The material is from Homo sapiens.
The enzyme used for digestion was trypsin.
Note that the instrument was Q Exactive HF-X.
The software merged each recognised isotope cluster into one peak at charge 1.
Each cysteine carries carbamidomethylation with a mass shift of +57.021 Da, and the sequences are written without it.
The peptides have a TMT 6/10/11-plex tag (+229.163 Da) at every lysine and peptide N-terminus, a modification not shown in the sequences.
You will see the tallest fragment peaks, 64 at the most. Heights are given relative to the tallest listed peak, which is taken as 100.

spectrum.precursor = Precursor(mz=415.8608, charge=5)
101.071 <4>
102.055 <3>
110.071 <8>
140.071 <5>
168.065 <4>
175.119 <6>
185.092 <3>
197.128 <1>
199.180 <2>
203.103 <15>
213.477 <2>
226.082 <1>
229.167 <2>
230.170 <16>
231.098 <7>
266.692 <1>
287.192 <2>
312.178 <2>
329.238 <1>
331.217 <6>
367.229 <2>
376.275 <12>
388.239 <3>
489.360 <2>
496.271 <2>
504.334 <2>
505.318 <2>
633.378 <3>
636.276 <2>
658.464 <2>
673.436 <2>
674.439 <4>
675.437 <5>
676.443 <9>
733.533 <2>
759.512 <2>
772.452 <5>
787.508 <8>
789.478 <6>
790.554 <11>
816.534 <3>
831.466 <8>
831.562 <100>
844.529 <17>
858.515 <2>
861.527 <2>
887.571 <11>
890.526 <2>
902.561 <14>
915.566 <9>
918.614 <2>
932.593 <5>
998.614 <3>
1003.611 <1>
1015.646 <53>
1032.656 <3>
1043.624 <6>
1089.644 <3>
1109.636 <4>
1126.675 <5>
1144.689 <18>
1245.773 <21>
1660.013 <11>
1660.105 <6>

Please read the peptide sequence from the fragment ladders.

The precursor at m/z 415.8608, charge 5+, has a neutral mass of 2074.268 Da.

In the y series, reading runs from the C-terminus and begins at water plus a proton (19.018):
y1 376.275: +357.257 = K(+229.16)
y2 733.533: +357.258 = K(+229.16)
y3 790.554: +57.021 = G
y4 918.614: +128.060 = Q
y5 1032.656: +114.042 = N
From the last y ion to the intact peptide (MH+): 1042.62 = a stretch that the mass alone does not identify

b ladder, starting at 1.007 for a proton, read from the N-terminus:
b2 658.464: +657.457 = maybe A + K(+229.16), after taking off the terminal +229.16; order not shown
b3 787.508: +129.044 = E
b4 844.529: +57.021 = G
b5 915.566: +71.037 = A
b6 1043.624: +128.058 = Q

From these steps alone: <gap 657.457>EGAQNQGKK.

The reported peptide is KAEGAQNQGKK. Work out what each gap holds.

657.457 Da is (+229.16)-K(+229.16)A, whose residues add up to 657.458.
Whole peptide: calculated 2074.267 Da, measured 2074.268.

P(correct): 99%
Interpreted peaks: b4 = 844.529; cleaved tag = 230.170; y1 = 376.275; a5 = 887.571; y3 = 790.554; b5 = 915.566; b3 = 787.508; b6 = 1043.624; imm Q = 101.071; imm E = 102.055; a4 = 816.534; y5 = 1032.656; a3 = 759.512; b2 = 658.464; y4 = 918.614; y2 = 733.533